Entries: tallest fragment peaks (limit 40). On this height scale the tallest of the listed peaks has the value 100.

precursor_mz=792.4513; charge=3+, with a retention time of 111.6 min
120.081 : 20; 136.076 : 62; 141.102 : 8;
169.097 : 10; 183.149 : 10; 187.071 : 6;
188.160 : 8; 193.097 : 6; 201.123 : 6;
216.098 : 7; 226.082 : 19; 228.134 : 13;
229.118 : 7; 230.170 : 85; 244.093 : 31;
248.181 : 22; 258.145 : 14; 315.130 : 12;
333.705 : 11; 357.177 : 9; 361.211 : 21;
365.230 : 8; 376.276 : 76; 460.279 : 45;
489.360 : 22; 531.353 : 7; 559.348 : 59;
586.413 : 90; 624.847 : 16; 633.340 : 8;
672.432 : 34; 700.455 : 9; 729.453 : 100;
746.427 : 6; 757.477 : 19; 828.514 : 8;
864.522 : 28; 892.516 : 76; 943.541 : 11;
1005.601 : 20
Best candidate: (+229.16)-MVVLGYINEAIDAGNPLK(+229.16), very strong, 99%
Modified residues: a TMT 6/10/11-plex tag on the N-terminus and a TMT 6/10/11-plex tag on K18
Formula: C102[13C]8H181N23[15N]2O30S
Theoretical neutral mass: 2374.3336 Da
Cleavages seen: 14 of 17
Source protein: Ras GTPase-activating-like protein IQGAP2 (Iqgap2, Q3UQ44)
What each peak is:
y1 376.276
y2 489.360
y3 586.413
y4 700.455
y5 757.477
y6 828.514
y7 943.541
b1 361.211
b2 460.279
b3 559.348
b4 672.432
b5 729.453
b6 892.516
b7 1005.601
a3 531.353
a6 864.522
internal-DA 187.071
internal-ID-CO 201.123
internal-NE-CO 216.098
internal-NE-H2O 226.082
internal-IN 228.134
internal-ID 229.118
internal-NE 244.093
internal-NEA 315.130
internal-INE 357.177
Imm-Y 136.076
intact tag 230.170

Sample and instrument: The material is from Mus musculus. Experimental condition: material: liver. Protease: trypsin. Instrument | Q Exactive HF.